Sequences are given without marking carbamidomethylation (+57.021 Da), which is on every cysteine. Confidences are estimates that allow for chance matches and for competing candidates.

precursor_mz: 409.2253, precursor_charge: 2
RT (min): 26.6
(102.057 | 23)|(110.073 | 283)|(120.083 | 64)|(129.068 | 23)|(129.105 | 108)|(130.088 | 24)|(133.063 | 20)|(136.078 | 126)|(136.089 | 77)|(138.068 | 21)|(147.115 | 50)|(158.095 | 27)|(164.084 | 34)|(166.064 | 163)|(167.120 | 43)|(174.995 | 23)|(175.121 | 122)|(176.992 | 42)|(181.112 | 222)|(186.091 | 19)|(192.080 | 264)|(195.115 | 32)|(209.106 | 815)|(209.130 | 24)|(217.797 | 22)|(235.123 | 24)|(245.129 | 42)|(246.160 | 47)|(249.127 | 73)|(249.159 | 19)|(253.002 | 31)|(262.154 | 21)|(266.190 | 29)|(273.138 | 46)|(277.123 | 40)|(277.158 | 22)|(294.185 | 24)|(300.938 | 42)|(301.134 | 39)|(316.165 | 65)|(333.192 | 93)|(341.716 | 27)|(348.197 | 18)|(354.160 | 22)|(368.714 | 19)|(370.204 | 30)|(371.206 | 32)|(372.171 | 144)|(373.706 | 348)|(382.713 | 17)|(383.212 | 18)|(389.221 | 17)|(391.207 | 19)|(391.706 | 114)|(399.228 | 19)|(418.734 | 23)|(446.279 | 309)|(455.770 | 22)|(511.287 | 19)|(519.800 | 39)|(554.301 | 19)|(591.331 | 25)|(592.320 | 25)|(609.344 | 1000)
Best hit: AHYIASR
Certainty: 99%
Mods: none
Calculated monoisotopic mass: 816.4242 Da
Precursor error: +14.4 ppm
Explained intensity: 67%
Backbone bonds with an ion: 6 of 6
Protein's organism: Brochothrix thermosphacta
Specificity: one end was not made by the enzyme
Annotation: 609.344 y5 | 209.106 b2 | 373.706 y6++ | 446.279 y4 | 110.073 H immonium | 181.112 a2 | 372.171 b3 | 136.078 Y immonium | 175.121 y1 | 333.192 y3 | 316.165 y3-NH3 | 273.138 internal HY-CO | 245.129 y2-NH3 | 301.134 internal HY | 158.095 y1-NH3 | 592.320 y5-NH3 | 591.331 y5-H2O | 277.158 internal YI | 354.160 b3-H2O | 262.154 y2 | 348.197 internal YIA

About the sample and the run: Recorded for this sample: material: bacterial cells; medium: meat simulation medium; time: exponential growth phase. Protease: trypsin. Run on Q Exactive HF-X, fragmented with HCD.